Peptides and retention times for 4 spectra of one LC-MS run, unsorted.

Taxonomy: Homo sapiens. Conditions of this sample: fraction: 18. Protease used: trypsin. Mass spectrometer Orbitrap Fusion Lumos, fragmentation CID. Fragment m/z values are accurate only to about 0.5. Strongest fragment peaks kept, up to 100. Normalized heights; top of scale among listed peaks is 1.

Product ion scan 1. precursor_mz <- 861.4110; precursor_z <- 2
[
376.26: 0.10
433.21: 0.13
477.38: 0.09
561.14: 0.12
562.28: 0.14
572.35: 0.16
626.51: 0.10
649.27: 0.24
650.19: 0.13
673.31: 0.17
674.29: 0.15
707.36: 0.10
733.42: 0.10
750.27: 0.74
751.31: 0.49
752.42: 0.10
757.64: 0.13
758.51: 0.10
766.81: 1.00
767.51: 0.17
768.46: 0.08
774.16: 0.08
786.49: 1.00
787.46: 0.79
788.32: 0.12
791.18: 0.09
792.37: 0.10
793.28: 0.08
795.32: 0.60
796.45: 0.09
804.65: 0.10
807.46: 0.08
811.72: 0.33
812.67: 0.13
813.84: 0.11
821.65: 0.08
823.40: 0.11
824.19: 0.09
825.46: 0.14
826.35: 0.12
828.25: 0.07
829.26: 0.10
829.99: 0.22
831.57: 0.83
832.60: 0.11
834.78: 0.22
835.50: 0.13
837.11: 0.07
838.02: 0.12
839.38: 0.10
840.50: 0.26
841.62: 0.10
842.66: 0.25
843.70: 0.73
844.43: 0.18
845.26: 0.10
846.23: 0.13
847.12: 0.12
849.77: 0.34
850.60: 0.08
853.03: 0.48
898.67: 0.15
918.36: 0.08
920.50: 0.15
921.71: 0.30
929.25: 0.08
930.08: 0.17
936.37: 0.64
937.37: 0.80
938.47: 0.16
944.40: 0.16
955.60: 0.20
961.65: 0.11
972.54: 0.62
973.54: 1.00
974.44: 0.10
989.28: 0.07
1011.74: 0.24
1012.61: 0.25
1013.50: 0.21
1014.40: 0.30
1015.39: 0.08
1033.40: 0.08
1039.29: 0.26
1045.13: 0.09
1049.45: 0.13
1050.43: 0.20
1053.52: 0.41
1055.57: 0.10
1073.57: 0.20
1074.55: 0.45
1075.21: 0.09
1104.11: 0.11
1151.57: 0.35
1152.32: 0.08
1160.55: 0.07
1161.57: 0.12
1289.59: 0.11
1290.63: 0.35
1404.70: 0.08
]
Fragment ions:
ion	m/z
y4	433.21
y5	562.28
y6	649.27
y7	750.27
y8	936.37
y9	1049.45
b3	572.35
b4	673.31
b5	786.49
b6	972.54
b7	1073.57
b8	1160.55
b9	1289.59
y8-H2O	918.36
b6-NH3	955.60
b7-H2O	1055.57
y6 13C	650.19
Best hit: (tmt)-DNLTLWTSENQGD (confident)
Eluted at 91.8 min

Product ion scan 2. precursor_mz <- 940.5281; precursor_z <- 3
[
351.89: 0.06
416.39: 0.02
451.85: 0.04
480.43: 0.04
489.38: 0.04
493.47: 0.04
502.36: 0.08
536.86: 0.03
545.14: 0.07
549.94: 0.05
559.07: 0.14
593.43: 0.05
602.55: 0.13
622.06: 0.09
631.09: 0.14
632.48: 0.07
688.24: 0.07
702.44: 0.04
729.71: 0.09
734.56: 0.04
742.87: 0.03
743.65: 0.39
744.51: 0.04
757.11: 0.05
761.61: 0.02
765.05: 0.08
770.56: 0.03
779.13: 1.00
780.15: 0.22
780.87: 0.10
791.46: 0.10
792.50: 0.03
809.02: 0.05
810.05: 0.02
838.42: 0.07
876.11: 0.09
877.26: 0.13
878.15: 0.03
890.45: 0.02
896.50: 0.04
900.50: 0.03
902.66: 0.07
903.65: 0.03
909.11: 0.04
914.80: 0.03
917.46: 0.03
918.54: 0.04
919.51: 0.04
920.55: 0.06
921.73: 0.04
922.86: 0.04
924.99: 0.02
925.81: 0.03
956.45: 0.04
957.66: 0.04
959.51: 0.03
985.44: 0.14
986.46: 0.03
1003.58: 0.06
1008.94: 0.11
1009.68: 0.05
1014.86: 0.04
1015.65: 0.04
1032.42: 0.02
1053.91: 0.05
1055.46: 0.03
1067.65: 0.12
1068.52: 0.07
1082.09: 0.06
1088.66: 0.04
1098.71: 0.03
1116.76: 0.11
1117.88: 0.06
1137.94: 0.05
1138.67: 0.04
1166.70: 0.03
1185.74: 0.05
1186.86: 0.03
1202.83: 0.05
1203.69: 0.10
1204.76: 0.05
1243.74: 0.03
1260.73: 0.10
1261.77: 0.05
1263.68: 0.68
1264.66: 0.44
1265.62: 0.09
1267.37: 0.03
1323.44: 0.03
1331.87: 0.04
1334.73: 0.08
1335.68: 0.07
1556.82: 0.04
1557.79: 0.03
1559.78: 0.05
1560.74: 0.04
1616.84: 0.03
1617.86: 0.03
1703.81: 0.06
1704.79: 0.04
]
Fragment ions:
ion	m/z
y3	416.39
y6	791.46
y7	920.55
y8	1067.65
y9	1166.70
y10	1263.68
y10^2	632.48
y11	1334.73
y13	1559.78
y13^2	780.87
y14	1616.84
y14^2	809.02
y15	1703.81
y16^2	909.11
y17^2	959.51
y18^2	1008.94
b2	702.44
b4	902.66
b5	1003.58
b5^2	502.36
b6	1116.76
b6^2	559.07
b7	1203.69
b7^2	602.55
b8	1260.73
b8^2	631.09
b10^2	743.65
b11	1556.82
b11^2	779.13
b13^2	877.26
b18^2	1202.83
b20^2	1323.44
b6-H2O	1098.71
b7-H2O	1185.74
b8-NH3	1243.74
b8-H2O^2	622.06
y6 13C	792.50
b4 13C	903.65
y7 13C	921.73
y8 13C	1068.52
b6 13C	1117.88
b7-H2O 13C	1186.86
b7 13C	1204.76
b8 13C	1261.77
y10 13C	1264.66
y11 13C	1335.68
b11 13C	1557.79
y13 13C	1560.74
y14 13C	1617.86
y15 13C	1704.79
Best hit: (tmt)-K(tmt)DTVTISGPQAPVFEFVEQLR (confident)
Eluted at 139.9 min

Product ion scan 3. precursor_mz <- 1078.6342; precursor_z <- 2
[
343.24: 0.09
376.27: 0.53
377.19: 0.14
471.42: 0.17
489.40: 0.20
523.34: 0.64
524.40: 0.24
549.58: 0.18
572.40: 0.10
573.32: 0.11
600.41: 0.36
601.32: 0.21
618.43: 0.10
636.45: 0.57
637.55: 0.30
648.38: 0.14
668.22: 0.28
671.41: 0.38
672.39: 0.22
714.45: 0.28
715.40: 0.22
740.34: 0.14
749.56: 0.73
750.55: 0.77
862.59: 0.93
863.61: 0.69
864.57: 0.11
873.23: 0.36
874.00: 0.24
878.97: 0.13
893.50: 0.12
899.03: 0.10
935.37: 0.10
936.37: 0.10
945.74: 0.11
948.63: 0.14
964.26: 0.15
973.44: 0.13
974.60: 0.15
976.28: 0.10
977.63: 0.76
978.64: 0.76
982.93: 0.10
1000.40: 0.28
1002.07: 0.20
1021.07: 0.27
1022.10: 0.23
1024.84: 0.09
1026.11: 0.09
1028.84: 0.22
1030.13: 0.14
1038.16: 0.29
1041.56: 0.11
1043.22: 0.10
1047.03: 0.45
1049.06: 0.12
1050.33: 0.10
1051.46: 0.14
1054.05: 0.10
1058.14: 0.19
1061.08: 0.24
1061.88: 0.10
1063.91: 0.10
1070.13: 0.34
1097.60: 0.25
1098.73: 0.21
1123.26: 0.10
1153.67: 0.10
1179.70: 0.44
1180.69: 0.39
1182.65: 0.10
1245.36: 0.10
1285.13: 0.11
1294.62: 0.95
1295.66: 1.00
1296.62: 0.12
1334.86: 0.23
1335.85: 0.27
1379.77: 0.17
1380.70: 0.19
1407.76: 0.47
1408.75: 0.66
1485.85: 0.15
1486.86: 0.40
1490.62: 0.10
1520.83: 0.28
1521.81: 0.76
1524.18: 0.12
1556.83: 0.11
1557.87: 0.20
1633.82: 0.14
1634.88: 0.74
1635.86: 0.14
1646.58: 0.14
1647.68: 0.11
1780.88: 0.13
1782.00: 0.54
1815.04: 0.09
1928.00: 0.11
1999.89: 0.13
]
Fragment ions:
ion	m/z
y1	376.27
y2	523.34
y3	636.45
y4	749.56
y5	862.59
y6	977.63
y6^2	489.40
y7	1334.86
y7^2	668.22
y8	1485.85
y9	1556.83
b1	343.24
b2	471.42
b3	600.41
b4	671.41
b6	1179.70
b7	1294.62
b8	1407.76
b9	1520.83
b10	1633.82
b11	1780.88
y3-H2O	618.43
a3	572.40
a8	1379.77
p-H2O^2	1070.13
y1 13C	377.19
y2 13C	524.40
y3 13C	637.55
b6 13C	1180.69
Best hit: (tmt)-LQEAC(triox)K(tmt)DILLFK(tmt) (probable)
Eluted at 120.3 min

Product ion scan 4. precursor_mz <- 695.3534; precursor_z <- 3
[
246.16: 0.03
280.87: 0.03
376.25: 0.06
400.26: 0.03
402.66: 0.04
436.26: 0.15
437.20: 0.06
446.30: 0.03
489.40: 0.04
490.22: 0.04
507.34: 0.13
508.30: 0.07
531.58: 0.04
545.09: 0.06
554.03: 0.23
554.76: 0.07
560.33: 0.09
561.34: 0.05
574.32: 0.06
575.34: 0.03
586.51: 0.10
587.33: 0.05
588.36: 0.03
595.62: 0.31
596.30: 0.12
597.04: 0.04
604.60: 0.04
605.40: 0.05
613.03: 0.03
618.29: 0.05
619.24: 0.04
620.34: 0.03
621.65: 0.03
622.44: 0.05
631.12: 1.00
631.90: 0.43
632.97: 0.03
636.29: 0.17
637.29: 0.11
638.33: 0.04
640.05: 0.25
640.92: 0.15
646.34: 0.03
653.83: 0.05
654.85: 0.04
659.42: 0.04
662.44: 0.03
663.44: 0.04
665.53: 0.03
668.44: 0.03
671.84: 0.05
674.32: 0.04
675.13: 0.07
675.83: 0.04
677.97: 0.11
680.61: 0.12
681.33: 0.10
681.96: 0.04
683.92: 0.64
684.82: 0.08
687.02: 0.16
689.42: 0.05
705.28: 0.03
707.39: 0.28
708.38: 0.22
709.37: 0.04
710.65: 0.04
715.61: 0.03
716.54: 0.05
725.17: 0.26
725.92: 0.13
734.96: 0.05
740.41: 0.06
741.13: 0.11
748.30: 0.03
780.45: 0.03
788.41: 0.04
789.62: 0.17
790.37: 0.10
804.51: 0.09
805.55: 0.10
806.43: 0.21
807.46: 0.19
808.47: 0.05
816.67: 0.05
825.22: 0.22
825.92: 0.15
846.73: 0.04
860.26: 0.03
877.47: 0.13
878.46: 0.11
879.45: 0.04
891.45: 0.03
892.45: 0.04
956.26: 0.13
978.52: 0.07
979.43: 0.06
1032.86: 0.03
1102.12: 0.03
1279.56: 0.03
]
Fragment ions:
ion	m/z
y2	246.16
y3	436.26
y4	507.34
y5	636.29
y6	707.39
y7	806.43
y8	877.47
y9	978.52
y16^2	892.45
b2	400.26
b3	560.33
b5	804.51
b6	891.45
b8^2	554.03
b10^2	640.05
b12^2	725.17
b13^2	789.62
b14^2	825.22
y5-H2O	618.29
y7-H2O	788.41
b9-H2O^2	595.62
b10-H2O^2	631.12
b11-H2O^2	680.61
y3 13C	437.20
Best hit: (tmt)-AVC(cam)MLSNTTAVAEAW(kyn)AR (probable)
Eluted at 111.9 min